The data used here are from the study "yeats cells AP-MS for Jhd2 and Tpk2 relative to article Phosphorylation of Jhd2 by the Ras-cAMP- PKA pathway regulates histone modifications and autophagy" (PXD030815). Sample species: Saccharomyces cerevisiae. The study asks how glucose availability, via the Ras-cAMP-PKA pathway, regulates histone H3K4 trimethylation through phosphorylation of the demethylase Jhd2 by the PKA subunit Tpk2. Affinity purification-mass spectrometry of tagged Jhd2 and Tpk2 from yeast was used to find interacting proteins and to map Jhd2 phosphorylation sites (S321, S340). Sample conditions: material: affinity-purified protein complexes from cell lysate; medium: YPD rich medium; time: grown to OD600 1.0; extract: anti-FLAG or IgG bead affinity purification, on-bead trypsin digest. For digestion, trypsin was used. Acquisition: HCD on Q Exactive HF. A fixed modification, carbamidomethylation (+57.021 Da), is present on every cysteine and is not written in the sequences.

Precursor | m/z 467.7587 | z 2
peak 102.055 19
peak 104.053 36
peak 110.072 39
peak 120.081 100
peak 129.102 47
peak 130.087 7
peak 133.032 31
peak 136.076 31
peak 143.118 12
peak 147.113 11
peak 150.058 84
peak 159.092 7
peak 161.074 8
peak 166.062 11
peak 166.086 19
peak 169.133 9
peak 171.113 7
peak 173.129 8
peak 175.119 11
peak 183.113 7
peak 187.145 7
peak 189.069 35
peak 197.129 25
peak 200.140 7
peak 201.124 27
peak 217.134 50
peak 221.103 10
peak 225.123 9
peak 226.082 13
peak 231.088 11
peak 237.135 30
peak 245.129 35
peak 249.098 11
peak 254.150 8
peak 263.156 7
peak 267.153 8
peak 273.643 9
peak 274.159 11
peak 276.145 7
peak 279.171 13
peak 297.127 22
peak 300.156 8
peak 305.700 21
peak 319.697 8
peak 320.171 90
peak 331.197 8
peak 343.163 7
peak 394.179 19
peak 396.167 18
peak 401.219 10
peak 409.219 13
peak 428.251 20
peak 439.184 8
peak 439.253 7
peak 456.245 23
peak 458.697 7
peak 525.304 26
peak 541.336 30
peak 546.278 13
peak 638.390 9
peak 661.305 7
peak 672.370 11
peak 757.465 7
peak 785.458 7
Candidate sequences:
1) IKGELPFM, good, 95%
Chemical formula: C44H71N9O11S
Intensity explained: 30%
Cleavages seen: 4 of 7
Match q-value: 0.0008
Protein match: Adenylosuccinate lyase (ADE13, Q05911)
Position in protein: 370-377
Taxon: Saccharomyces cerevisiae
Cleavage: one end was not made by the enzyme
Order not shown by the fragments: I1-E4
Labelled peaks:
ion	m/z
imm(E)	102.06
imm(M)	104.05
imm(F)	120.08
y1	150.06
y2	297.13
internal-GEL	300.16
b6^2	319.70
y3	394.18
b4	428.25
b5	541.34
b6	638.39
a7	757.47
b7	785.46